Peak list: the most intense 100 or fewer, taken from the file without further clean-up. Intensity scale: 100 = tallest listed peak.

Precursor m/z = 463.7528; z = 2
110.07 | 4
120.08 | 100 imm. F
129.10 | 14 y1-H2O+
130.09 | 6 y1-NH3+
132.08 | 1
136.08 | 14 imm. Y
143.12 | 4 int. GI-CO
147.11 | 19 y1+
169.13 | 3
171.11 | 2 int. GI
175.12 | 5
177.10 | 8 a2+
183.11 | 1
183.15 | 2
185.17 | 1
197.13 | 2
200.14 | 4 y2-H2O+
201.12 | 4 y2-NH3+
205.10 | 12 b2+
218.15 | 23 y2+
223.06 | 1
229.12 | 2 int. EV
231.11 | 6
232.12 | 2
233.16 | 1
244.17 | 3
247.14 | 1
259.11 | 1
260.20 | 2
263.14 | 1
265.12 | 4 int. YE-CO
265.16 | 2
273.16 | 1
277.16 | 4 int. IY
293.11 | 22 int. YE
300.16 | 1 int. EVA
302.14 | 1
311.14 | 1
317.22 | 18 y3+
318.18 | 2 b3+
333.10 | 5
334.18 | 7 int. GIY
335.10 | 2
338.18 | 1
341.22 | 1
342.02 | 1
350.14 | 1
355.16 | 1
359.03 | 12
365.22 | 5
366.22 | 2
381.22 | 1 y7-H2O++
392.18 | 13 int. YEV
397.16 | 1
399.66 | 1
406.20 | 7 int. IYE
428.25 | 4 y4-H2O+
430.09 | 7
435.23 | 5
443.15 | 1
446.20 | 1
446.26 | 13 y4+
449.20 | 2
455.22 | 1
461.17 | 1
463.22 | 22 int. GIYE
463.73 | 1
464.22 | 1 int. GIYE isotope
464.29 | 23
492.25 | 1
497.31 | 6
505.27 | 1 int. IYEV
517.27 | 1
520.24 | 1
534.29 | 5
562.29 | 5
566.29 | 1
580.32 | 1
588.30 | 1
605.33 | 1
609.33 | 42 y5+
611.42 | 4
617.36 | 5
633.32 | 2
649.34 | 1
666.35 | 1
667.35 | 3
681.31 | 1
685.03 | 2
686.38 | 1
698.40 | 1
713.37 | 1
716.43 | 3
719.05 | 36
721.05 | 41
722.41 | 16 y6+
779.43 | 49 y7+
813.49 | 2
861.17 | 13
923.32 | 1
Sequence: FGIYEVAK - 99%
Modifications: none
Chemical formula: C45H67N9O12
Calculated mass: 925.4909 Da
Precursor mass error: +0.1 ppm
Bond coverage: 7 of 7
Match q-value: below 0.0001
Order not shown by the fragments: none

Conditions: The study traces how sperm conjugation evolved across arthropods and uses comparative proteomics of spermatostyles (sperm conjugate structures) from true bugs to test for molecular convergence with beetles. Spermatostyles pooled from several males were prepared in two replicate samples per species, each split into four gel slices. The sample: organism: Cuerna striata; material: spermatostyles (pooled from several males); extract: SDS-PAGE gel slice, in-gel tryptic digest; fraction: gel slice 2. Protein digestion was performed with trypsin. Instrument of acquisition: Orbitrap Fusion Lumos.